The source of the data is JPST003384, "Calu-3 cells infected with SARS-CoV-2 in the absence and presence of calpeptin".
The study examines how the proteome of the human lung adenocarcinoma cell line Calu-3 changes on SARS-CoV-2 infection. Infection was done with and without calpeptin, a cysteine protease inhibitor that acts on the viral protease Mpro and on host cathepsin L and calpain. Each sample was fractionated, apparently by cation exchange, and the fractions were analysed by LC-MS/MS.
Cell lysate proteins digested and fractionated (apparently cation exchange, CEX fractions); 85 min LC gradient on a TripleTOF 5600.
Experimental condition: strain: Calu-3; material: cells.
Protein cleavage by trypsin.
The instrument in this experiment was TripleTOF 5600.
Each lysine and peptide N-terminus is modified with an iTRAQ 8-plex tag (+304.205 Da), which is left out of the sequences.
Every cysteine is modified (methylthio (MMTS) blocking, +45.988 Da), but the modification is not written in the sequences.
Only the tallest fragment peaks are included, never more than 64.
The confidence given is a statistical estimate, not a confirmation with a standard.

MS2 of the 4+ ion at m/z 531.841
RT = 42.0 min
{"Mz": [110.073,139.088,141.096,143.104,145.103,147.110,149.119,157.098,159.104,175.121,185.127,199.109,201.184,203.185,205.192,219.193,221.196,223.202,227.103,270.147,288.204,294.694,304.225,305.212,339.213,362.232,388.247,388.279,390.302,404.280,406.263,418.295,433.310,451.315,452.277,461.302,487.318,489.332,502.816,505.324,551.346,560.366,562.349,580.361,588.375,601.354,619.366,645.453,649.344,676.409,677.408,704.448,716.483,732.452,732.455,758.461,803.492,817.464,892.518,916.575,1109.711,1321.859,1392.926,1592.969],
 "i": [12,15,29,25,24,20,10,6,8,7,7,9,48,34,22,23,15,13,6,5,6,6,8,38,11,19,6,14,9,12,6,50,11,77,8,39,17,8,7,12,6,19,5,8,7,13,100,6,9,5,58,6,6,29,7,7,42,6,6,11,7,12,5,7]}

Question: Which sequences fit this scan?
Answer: {"LSNLALVKPEK": "99%"}

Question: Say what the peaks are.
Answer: 185.127: internal LA, 199.109: internal PE-CO, 227.103: internal PE, 305.212: cleaved tag, 339.213: y3^2, 390.302: a1, 418.295: b1, 433.310: y1-H2O, 451.315: y1, 487.318: b2-H2O, 505.324: b2, 562.349: y2-H2O, 580.361: y2, 601.354: b3-H2O, 619.366: b3, 677.408: y3, 732.455: b4, 803.492: b5, 916.575: b6, 1109.711: y4, 1321.859: y6

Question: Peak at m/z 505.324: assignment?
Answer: It is b2 at m/z 505.324: the first 2 residues (LS), charge 1+.